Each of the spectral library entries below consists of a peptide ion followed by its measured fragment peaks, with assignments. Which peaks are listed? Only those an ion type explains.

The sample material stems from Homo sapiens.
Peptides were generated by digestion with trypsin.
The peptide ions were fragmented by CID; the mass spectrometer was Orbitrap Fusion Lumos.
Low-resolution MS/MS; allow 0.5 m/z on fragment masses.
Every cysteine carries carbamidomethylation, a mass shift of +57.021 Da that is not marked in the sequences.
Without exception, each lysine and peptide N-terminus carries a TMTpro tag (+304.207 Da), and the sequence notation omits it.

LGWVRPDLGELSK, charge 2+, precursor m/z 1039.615
418.2 13 b1
451.3 15 y1
538.2 18 y2
539.3 8 y2 M+1
651.4 20 y3
652.3 9 y3 M+1
661.3 13 b3
662.3 6 b3 M+1
760.4 12 b4
761.4 7 b4 M+1
837.3 14 y5
838.3 8 y5 M+1
916.5 31 b5
917.5 18 b5 M+1
950.5 89 y6
1128.5 100 b7
1162.6 18 y8
1241.6 7 b8
1318.7 10 y9
1417.7 7 y10
1427.6 14 b10
1540.8 7 b11
1610.8 6 b12-17
1660.8 10 y12
Estimated confidence: 0.99

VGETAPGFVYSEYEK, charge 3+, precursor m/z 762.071
451.3 100 y1
532.3 36 b8^2+
562.3 20 a3 or y2-18
580.3 68 y2
581.1 14 y2 M+1
581.8 92 b9^2+
590.2 11 b3
663.3 71 b10^2+
691.3 32 b4
706.9 23 b11^2+
743.3 74 y3
753.0 26 y10-18^2+
852.9 54 b13^2+
872.5 24 y4
917.5 16 b14^2+
959.4 32 y5
1063.5 19 b8
1122.5 19 y6
1162.6 44 b9
1325.7 17 b10
Estimated confidence: 0.99

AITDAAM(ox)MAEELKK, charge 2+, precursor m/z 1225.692
451.3 4 y1
705.3 14 b4
847.4 10 b6
848.3 2 b6 M+1
883.5 10 y2
994.4 4 b7
996.7 9 y3
1000.5 5 b13^2+
1038.0 6 y13^2+
1125.7 100 y4
1196.5 6 b9
1254.7 5 y5
1325.8 15 y6
1454.6 8 b11
1455.7 3 b11 M+1
1456.7 8 y7
1539.6 6 a12
1567.7 7 b12
1745.8 12 y10
1999.9 6 b13
Estimated confidence: 0.95